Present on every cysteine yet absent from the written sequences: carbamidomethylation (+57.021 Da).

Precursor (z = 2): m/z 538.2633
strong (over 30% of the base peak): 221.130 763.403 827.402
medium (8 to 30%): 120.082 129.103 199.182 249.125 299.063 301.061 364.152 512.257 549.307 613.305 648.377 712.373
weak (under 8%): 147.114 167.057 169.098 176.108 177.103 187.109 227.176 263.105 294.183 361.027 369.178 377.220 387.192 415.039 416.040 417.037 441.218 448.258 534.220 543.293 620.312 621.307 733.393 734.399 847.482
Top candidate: TFDVTAM(ox)FK, secure
Formula: C49H74N10O15S
Calculated monoisotopic mass: 1074.5056 Da
Precursor mass error: +6.0 ppm
Intensity explained: 73%
Organism: Homo sapiens
Precursor neutral mass: 1074.512 Da
Order not fixed by the main ion series: T1-F2
Matched peaks: {"120.082": "imm. F", "129.103": "y1-H2O", "147.114": "y1", "221.130": "a2", "249.125": "b2", "263.105": "int FD", "294.183": "y2", "364.152": "b3", "377.220": "y3-CH4SO", "387.192": "int DVTA", "441.218": "y3", "448.258": "y4-CH4SO", "512.257": "y4", "549.307": "y5-CH4SO", "613.305": "y5", "648.377": "y6-CH4SO", "712.373": "y6", "763.403": "y7-CH4SO", "827.402": "y7"}

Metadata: Sample: Homo sapiens. Fragmentation = HCD.